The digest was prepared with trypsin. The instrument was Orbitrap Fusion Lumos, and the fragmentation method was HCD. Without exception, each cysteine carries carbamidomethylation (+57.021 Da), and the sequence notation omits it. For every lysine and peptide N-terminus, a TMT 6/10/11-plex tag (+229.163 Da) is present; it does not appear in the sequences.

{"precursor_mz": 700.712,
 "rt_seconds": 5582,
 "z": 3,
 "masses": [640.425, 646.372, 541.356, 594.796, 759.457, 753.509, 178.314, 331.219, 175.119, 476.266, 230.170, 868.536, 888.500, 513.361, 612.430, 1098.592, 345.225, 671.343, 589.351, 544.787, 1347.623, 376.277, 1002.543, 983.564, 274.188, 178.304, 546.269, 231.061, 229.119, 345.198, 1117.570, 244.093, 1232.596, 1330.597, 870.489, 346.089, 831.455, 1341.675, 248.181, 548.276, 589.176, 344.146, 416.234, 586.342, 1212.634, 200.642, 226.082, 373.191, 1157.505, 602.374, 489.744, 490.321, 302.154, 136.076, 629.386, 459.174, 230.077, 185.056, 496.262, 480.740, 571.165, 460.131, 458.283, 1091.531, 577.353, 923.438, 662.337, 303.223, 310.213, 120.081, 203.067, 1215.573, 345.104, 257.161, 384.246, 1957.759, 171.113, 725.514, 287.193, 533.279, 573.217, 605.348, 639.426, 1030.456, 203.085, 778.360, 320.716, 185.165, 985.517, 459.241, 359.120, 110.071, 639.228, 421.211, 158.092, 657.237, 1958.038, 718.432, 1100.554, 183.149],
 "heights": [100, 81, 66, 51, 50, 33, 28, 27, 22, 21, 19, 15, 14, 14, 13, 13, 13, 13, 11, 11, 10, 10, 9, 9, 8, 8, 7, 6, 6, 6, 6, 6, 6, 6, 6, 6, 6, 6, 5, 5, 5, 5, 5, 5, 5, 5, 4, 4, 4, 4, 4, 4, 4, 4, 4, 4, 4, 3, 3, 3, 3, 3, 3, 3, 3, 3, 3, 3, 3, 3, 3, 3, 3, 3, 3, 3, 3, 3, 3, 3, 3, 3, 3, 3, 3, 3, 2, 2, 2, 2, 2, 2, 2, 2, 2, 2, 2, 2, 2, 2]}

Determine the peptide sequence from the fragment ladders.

The precursor ion (m/z 700.712, charge 3+) has a neutral mass of 2099.114 Da.

From a start of water plus a proton (19.018), the y ions read from the C-terminal end:
y1 175.119: +156.101 = R
y2 274.188: +99.069 = V
y3 345.225: +71.037 = A
y4 476.266: +131.041 = M
y5 589.351: +113.085 = L/I
y6 646.372: +57.021 = G
y7 759.457: +113.085 = L/I
y8 888.500: +129.043 = E
y9 1002.543: +114.043 = N
y10 1117.570: +115.027 = D
y11 1232.596: +115.026 = D
y12 1347.623: +115.027 = D
Beyond the last y ion, up to the whole peptide (MH+): 752.50 = unidentified residues

The b ladder begins at 1.007 (a proton) and is read from the N-terminus:
b1 331.219: +330.212 = T with the terminal +229.16
b3 541.356: +210.137 = a gap that could be L/I + P
b4 640.425: +99.069 = V
b5 753.509: +113.084 = L/I
b6 868.536: +115.027 = D
b7 983.564: +115.028 = D
b8 1098.592: +115.028 = D
b9 1212.634: +114.042 = N
b10 1341.675: +129.041 = E

So far the sequence reads T[210.137 Da]VLDDDNELGLMAVR, with masses in place of the unread parts. Any L could be I.

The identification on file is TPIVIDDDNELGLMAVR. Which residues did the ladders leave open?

- PI: calculated 210.137, observed 210.137
The whole peptide comes to 2099.114 Da, against 2099.114 measured.

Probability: 0.99
Interpreted peaks:
158.09,y1-NH3
171.11,internal LG
175.12,y1
203.07,internal DD-CO
203.09,internal MA
226.08,internal NE-H2O
229.12,internal ID
230.08,internal DN
230.17,intact tag
231.06,internal DD
244.09,internal NE
257.16,y2-NH3
274.19,y2
302.15,internal GLM
303.22,a1
310.21,internal PIV
331.22,b1
344.15,internal IDD
345.10,internal DDN
345.23,y3
346.09,internal DDD
359.12,internal DNE
373.19,internal GLMA
459.17,internal IDDD
459.24,y4-NH3
460.13,internal DDDN
476.27,y4
513.36,a3
541.36,b3
589.35,y5
612.43,a4
640.43,b4
646.37,y6
725.51,a5
753.51,b5
759.46,y7
868.54,b6
870.49,y8-H2O
888.50,y8
983.56,b7
985.52,y9-NH3
1002.54,y9
1098.59,b8
1100.55,y10-NH3
1117.57,y10
1212.63,b9
1215.57,y11-NH3
1232.60,y11
1330.60,y12-NH3
1341.68,b10
1347.62,y12